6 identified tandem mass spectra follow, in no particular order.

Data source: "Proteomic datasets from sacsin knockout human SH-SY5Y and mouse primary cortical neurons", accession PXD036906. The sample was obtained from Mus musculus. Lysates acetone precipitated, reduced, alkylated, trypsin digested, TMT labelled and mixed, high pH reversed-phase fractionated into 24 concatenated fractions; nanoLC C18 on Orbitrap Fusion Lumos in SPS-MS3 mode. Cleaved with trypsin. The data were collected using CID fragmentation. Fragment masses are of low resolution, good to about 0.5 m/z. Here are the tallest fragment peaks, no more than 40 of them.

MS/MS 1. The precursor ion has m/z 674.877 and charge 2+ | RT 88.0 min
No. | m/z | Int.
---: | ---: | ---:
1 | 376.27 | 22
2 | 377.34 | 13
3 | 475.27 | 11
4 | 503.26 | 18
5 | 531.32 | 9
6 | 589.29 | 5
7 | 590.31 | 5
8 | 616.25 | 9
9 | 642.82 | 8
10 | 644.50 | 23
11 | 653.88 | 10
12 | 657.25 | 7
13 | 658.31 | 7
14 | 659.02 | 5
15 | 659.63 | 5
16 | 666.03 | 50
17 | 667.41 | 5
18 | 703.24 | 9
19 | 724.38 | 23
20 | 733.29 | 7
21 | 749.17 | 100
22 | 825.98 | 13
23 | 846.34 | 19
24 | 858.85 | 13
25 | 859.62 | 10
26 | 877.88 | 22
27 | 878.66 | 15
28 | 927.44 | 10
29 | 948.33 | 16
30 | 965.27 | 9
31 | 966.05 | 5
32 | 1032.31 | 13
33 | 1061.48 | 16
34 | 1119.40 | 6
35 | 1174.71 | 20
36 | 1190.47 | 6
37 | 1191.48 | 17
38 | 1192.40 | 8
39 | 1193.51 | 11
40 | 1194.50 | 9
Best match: (tmt)-SGELSMNLLR
Probability: 0.99
Could also be: none close
Ions assigned:
666.03	parent-H2O++
846.34	y_7
503.26	b_3
948.33	b_7
1061.48	b_8
1032.31	y_9
475.27	a_3
703.24	b_5
616.25	b_4
733.29	y_6

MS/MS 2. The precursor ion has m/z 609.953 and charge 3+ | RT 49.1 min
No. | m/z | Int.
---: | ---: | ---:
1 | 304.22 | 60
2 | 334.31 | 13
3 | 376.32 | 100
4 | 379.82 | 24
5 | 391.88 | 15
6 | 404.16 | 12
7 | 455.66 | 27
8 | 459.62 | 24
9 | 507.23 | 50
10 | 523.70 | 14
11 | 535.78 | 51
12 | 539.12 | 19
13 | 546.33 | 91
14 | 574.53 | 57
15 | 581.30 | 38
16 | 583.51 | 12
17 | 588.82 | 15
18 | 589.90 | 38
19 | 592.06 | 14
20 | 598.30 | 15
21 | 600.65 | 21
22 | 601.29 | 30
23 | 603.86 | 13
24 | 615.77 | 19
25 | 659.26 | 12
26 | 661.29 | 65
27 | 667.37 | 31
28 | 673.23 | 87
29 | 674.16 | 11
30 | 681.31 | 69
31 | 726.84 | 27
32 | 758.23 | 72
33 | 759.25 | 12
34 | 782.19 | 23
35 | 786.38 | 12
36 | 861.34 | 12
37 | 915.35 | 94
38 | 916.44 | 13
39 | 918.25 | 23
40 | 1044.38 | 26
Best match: (tmt)-ANEDVC(cam)QDC(cam)MK(tmt)
Probability: 0.99
Could also be: none close
Ions assigned:
376.32	y_1
758.23	b_5
661.29	b_9++
535.78	y_6++
507.23	y_2
581.30	b_8++
667.37	y_3
726.84	b_10++
455.66	y_5++
379.82	b_5++
459.62	b_6++
782.19	y_4
918.25	b_6
391.88	y_4++
523.70	b_7++
603.86	parent-H2O+++
334.31	y_3++
759.25	b_5 M+1
659.26	b_4

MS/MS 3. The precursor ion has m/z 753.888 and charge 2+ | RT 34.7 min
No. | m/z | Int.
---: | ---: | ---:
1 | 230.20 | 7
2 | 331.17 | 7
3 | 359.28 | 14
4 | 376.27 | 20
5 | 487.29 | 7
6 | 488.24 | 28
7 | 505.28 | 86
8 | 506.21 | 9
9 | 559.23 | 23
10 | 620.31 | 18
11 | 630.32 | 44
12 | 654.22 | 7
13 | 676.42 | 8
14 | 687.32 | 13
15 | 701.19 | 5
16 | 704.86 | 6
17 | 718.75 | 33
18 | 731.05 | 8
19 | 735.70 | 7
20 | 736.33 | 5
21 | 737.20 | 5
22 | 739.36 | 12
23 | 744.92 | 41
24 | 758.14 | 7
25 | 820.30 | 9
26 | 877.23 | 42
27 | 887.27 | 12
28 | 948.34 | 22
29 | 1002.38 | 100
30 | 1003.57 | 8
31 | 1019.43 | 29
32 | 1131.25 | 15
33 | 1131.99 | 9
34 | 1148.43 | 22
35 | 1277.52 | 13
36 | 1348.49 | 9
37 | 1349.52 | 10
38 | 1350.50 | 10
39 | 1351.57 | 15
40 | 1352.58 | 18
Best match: (tmt)-EEAAGAEDEK(tmt)
Probability: 0.99
Could also be: none close
Ions assigned:
1002.38	b_8
505.28	y_2
630.32	b_4
877.23	y_6
744.92	parent-H2O++
1019.43	y_8
488.24	b_2
559.23	b_3
1148.43	y_9
948.34	y_7
376.27	y_1
620.31	y_3
1131.25	b_9
359.28	b_1 or y_1-NH3
687.32	b_5
887.27	b_7
506.21	y_2 M+1
820.30	y_5
1003.57	b_8 M+1
758.14	b_6
331.17	a_1
487.29	y_2-H2O

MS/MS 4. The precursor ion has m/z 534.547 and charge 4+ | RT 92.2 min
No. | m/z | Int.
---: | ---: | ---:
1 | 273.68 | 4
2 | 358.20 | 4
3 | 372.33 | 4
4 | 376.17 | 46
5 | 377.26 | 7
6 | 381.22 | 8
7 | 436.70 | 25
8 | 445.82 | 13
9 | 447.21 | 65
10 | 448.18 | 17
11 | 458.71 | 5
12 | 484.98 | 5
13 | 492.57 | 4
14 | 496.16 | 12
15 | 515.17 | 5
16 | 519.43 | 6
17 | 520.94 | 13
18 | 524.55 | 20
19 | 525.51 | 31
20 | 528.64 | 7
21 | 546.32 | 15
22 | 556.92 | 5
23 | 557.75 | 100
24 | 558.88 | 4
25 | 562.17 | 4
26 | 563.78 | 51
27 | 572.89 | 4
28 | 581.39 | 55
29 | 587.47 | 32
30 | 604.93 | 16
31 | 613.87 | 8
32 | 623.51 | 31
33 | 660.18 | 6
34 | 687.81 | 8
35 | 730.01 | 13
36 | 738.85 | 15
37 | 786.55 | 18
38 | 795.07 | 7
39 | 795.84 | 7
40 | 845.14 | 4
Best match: (tmt)-FPDATETDLQELVAK(tmt)
Probability: 0.99
Could also be: none close
Ions assigned:
447.21	y_2
376.17	y_1
623.51	y_9++
786.55	b_12-H2O++
448.18	y_2 M+1
738.85	b_11++ or y_11++
546.32	y_3
445.82	b_6++
730.01	b_11-H2O++ or y_11-NH3++
496.16	b_7++
381.22	b_5++
687.81	y_10++
660.18	b_4
515.17	y_7++
458.71	y_6++
845.14	b_13++
572.89	y_8++
273.68	y_3++
358.20	y_1-H2O

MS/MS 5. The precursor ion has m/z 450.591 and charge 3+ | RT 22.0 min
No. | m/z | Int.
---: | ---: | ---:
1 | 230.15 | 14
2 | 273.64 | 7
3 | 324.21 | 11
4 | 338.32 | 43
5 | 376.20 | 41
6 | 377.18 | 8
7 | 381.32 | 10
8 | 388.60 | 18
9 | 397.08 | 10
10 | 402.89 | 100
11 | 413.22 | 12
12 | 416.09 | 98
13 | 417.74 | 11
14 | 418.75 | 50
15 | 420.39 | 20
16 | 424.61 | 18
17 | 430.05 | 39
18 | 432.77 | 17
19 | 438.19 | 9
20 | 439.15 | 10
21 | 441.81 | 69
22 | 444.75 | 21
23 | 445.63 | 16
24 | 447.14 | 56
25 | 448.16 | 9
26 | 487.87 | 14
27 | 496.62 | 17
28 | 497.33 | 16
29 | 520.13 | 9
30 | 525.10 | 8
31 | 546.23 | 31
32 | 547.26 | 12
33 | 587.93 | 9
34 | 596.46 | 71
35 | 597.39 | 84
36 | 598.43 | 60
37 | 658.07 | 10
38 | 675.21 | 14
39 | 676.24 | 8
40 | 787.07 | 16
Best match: (tmt)-RC(cam)EEVAK(tmt)
Probability: 0.98
Could also be: none close
Ions assigned:
402.89	y_5++ or b_4++
447.14	y_2
338.32	y_4++
376.20	y_1
546.23	y_3
444.75	parent-H2O+++
487.87	b_6++
675.21	b_3 or y_4
547.26	y_3 M+1
448.16	y_2 M+1
377.18	y_1 M+1

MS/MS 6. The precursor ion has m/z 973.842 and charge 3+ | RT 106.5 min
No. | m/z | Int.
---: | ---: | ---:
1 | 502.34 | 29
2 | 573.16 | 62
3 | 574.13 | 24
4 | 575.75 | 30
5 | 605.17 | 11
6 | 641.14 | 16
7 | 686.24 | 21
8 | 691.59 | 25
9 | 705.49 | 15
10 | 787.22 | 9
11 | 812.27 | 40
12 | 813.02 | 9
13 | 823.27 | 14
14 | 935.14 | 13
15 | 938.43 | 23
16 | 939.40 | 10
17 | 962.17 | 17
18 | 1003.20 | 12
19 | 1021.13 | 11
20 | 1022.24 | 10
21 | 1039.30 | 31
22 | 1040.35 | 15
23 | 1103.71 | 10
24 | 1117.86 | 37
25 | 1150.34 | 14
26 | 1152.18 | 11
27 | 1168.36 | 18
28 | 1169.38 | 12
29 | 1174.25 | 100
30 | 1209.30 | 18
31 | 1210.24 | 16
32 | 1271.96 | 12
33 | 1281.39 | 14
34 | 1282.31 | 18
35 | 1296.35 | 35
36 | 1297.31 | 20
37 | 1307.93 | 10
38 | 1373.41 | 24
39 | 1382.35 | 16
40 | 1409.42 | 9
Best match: (tmt)-AEVEEFSFITQLSGLTDHLPVAMR
Probability: 0.99
Could also be: none close
Ions assigned:
1174.25	b_19++
573.16	y_5
812.27	b_12++
1117.86	b_18++
1296.35	y_12
1039.30	y_9
1373.41	b_23++
574.13	y_5 M+1
938.43	y_8
686.24	y_6
1297.31	y_12 M+1
1209.30	y_11
1168.36	b_8
1210.24	y_11 M+1
1382.35	b_10
1040.35	y_9 M+1
705.49	y_13++
1281.39	b_9
1150.34	b_8-H2O
823.27	y_7
1271.96	b_21++
1169.38	b_8 M+1
1003.20	b_7-H2O
605.17	y_11++
1152.18	y_10
1307.93	b_22++
939.40	y_8 M+1
787.22	b_5
1409.42	y_13